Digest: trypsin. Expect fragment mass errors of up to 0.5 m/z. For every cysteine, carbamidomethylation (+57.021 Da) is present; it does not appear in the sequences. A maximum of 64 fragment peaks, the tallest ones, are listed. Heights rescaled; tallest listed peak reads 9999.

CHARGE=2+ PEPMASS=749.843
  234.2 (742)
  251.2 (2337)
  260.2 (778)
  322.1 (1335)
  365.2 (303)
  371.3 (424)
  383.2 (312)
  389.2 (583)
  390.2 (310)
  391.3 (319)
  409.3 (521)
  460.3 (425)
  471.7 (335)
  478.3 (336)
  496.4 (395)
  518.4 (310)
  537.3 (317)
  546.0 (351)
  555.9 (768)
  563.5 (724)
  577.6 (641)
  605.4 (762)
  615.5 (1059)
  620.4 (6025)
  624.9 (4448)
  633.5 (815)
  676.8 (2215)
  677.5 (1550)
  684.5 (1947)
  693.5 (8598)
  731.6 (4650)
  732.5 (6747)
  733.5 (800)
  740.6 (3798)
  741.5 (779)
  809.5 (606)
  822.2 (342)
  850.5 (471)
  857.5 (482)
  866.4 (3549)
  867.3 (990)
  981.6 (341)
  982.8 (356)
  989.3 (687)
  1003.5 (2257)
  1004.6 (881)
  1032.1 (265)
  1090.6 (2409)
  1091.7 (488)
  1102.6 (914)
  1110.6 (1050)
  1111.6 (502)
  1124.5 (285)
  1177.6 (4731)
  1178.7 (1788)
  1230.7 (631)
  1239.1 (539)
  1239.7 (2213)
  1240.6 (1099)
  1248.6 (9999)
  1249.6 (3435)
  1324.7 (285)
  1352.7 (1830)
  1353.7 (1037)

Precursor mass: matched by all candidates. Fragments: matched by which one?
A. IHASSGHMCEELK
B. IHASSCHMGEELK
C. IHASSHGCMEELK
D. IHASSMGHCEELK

C = IHASSHGCMEELK. In terms of matched b and y ions, the counts are 22 for A, 21 for B, 25 for C and 22 for D.

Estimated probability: 99%
Identified fragments:
mz,ion
234.2,b2-NH3
251.2,b2
260.2,y2
322.1,b3
371.3,y3-H2O
389.2,y3
391.3,b4-H2O
409.3,b4
478.3,b5-H2O
496.4,b5
518.4,y4
546.0,y9^2+
605.4,a6
615.5,b6-H2O
620.4,b11^2+
624.9,y11^2+
633.5,b6
676.8,b12^2+
684.5,y12-H2O^2+
693.5,y12^2+
740.6,precursor-H2O^2+
809.5,y6
850.5,b8
866.4,y7
867.3,y7 isotope
981.6,b9
1003.5,y8
1004.6,y8 isotope
1090.6,y9
1091.7,y9 isotope
1110.6,b10
1111.6,b10 isotope
1177.6,y10
1178.7,y10 isotope
1230.7,y11-H2O
1239.7,b11
1240.6,b11 isotope
1248.6,y11
1249.6,y11 isotope
1324.7,a12
1352.7,b12
1353.7,b12 isotope